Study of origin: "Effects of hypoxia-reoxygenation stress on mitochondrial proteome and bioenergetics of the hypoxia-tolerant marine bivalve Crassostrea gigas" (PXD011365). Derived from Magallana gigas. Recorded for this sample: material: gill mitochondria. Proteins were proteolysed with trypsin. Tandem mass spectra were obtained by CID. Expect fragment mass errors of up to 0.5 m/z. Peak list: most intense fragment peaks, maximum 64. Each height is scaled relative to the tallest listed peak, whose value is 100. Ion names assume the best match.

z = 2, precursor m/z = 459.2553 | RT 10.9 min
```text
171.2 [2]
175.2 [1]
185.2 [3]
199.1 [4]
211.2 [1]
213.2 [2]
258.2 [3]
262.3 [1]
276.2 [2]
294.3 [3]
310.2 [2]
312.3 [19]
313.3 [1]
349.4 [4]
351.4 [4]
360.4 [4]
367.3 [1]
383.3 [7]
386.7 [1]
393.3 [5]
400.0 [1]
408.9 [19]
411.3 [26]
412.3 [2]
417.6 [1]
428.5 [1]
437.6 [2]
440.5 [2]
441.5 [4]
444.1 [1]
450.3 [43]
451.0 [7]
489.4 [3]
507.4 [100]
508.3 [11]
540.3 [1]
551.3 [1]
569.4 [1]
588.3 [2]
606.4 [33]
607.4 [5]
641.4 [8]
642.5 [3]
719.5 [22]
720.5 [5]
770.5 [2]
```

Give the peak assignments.
349.4: y3 +SSR, 507.4: y5 +GT, 606.4: y6 +V, 719.5: y7 +L, 360.4: y7^2, 408.9: y8^2 +P, 199.1: b2 +TP, 312.3: b3 +L, 411.3: b4 +V, 569.4: b6 +GT, 489.4: y5-H2O, 294.3: b3-H2O, 393.3: b4-H2O, 171.2: a2, 383.3: a4, 412.3: b4 isotope, 508.3: y5 isotope, 607.4: y6 isotope, 720.5: y7 isotope

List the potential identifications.
- TPLVGTSSR (firm, 99%)

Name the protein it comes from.
ABC-type glutathione-S-conjugate transporter (A0A8W8KS48), residues 300 to 308; the same sequence is also encoded elsewhere (other genes: 1).

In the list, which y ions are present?
y3, y5, y6, y7 and y8.

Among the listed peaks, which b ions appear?
b2, b3, b4 and b6.

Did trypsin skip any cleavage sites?
Zero missed sites.